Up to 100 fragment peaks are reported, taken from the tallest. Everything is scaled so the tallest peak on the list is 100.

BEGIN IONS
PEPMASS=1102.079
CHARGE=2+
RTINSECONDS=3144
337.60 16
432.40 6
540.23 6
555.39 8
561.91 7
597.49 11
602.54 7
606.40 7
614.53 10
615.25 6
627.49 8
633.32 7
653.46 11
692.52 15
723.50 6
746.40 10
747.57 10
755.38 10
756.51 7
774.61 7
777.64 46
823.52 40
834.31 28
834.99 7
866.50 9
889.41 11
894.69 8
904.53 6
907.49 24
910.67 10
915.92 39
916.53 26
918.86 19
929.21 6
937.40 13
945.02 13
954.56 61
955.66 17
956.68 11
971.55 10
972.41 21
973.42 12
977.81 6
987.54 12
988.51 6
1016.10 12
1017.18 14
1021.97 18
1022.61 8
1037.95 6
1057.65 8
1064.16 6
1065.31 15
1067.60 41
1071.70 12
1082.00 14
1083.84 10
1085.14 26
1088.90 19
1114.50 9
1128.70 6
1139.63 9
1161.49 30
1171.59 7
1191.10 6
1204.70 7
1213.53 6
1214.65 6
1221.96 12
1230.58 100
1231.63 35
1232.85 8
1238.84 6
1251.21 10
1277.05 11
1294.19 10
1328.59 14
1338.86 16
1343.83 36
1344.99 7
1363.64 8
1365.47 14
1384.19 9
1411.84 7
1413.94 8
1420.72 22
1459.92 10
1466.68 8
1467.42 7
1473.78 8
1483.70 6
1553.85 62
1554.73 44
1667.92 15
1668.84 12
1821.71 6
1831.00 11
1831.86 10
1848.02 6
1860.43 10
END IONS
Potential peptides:
1. TASIYNPIIYIMMNKQFR, probability 99%
Modified residues: none; Calculated monoisotopic mass: 2202.1330 Da; Bonds covered: 11 of 17; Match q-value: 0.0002; Protein's organism: Rattus norvegicus; Observed mass: 2202.143 Da; Order not fixed by the main ion series: T1-A2, S3-I4, N14-R18
Peak labels:
432.40	y3-H2O
633.32	b6-NH3
692.52	y5
747.57	b7
777.64	y12++
823.52	y6
915.92	y14++
937.40	y7-NH3
954.56	y7
1016.10	y16++
1067.60	y8
1213.53	y9-NH3
1230.58	y9
1231.63	y9 iso1
1343.83	y10
1344.99	y10 iso1
1363.64	b12-NH3
1553.85	y12
1554.73	y12 iso1
1667.92	y13
1668.84	y13 iso1
1831.00	y14
1831.86	y14 iso1

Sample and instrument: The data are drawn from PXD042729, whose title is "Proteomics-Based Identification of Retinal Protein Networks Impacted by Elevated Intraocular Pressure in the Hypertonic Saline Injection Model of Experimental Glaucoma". The sample was sourced from Rattus norvegicus. Sample conditions: strain: Brown Norway; material: retina. Proteolysis was carried out with trypsin. Acquired on LTQ Orbitrap Velos. Fragment masses are of low resolution, good to about 0.5 m/z.